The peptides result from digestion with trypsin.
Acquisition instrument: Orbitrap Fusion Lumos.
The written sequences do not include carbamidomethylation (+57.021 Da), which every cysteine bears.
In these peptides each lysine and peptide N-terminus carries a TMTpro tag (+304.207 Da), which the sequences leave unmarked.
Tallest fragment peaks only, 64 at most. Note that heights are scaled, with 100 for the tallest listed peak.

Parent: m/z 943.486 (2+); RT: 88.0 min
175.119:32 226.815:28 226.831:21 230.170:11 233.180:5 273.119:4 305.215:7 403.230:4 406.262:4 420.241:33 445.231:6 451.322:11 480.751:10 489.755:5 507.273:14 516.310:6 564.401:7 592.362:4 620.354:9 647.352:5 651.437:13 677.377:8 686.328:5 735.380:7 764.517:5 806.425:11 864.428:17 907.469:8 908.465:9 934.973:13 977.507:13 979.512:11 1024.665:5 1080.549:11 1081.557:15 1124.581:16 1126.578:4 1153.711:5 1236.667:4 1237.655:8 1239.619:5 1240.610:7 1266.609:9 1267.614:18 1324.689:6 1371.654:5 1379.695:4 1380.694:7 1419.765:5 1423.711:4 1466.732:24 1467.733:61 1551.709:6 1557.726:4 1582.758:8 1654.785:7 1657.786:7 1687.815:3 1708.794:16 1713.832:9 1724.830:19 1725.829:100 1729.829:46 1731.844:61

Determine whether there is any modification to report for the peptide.
None.

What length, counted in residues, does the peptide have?
Residue count: 14.

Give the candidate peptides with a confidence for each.
DSLGETAFNMLLDR (prob. 99%)

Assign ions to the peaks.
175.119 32 y1+
226.815 28 none
226.831 21 none
230.170 11 none
233.180 5 none
273.119 4 y2-NH3+
305.215 7 cleaved tag
403.230 4 y3+
406.262 4 none
420.241 33 b1+
445.231 6 none
451.322 11 none
480.751 10 none
489.755 5 none
507.273 14 b2+
516.310 6 y4+
564.401 7 none
592.362 4 a3+
620.354 9 b3+
647.352 5 y5+
651.437 13 none
677.377 8 b4+
686.328 5 none
735.380 7 none
764.517 5 none
806.425 11 b5+
864.428 17 none
907.469 8 b6+
908.465 9 y7+
934.973 13 precursor-NH3++
977.507 13 none
979.512 11 y8+
1024.665 5 none
1080.549 11 y9+
1081.557 15 y9+ M+1
1124.581 16 none
1126.578 4 none
1153.711 5 none
1236.667 4 none
1237.655 8 none
1239.619 5 b9+
1240.610 7 none
1266.609 9 y11+
1267.614 18 none
1324.689 6 none
1371.654 5 none
1379.695 4 y12+
1380.694 7 none
1419.765 5 none
1423.711 4 none
1466.732 24 y13+
1467.733 61 none
1551.709 6 none
1557.726 4 none
1582.758 8 none
1654.785 7 none
1657.786 7 none
1687.815 3 none
1708.794 16 none
1713.832 9 none
1724.830 19 none
1725.829 100 none
1729.829 46 none
1731.844 61 none

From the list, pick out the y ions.
y1, y3, y4, y5, y7, y8, y9, y11, y12 and y13.

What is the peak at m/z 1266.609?
m/z 1266.609: y11+, the last 11 residues (GETAFNMLLDR), charge 1+.